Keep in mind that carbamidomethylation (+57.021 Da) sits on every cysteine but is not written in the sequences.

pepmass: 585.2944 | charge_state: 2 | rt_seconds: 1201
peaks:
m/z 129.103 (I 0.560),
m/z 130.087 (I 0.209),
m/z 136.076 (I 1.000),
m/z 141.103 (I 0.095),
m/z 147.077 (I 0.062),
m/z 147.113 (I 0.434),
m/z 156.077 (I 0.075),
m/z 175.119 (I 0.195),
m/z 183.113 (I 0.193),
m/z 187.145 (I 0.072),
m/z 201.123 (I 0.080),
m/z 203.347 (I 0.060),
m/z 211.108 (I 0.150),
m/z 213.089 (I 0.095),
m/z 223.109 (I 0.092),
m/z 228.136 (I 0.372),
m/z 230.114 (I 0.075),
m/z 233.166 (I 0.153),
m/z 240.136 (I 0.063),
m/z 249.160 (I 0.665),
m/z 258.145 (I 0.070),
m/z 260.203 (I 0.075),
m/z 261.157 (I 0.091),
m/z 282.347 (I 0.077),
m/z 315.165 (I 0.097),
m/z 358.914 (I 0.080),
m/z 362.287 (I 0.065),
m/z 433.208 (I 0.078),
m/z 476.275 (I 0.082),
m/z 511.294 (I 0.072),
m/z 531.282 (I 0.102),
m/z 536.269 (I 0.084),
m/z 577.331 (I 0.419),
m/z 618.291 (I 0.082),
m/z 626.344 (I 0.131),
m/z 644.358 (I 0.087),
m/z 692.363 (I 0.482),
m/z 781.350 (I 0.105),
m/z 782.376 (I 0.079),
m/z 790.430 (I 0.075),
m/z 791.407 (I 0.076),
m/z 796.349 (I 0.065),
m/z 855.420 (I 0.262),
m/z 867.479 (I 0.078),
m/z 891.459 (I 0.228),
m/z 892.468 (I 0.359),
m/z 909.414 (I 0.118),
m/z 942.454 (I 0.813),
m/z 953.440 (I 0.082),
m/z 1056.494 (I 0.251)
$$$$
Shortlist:
- LNSYDTTLSR (0.99)
Calculated mass: 1168.5724 Da | Share of listed intensity explained: 46% | Backbone bonds with an ion: 6 of 9 | Neutral mass: 1168.574 Da | Peptide ends: one end was not made by the enzyme | Order taken from the database: T6-S9
Fragment assignments:
175.119 → y1
577.331 → y5
692.363 → y6
855.420 → y7
942.454 → y8
1056.494 → y9
228.136 → b2
315.165 → b3
211.108 → b2-NH3
183.113 → internal LS-H2O
201.123 → internal LS
136.076 → immonium Y

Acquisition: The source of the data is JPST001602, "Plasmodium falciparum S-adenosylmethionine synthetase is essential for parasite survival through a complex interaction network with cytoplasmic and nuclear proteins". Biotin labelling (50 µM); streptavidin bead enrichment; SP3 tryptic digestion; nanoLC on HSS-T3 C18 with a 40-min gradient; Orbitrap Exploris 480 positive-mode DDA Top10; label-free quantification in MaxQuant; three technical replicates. The sample: organism: Plasmodium falciparum; strain: NF54; extract: streptavidin pull-down of biotinylated proteins; method: nanoLC-MS/MS Orbitrap Exploris 480 DDA positive mode. Enzyme used for proteolysis: trypsin. Ion dissociation was performed by HCD.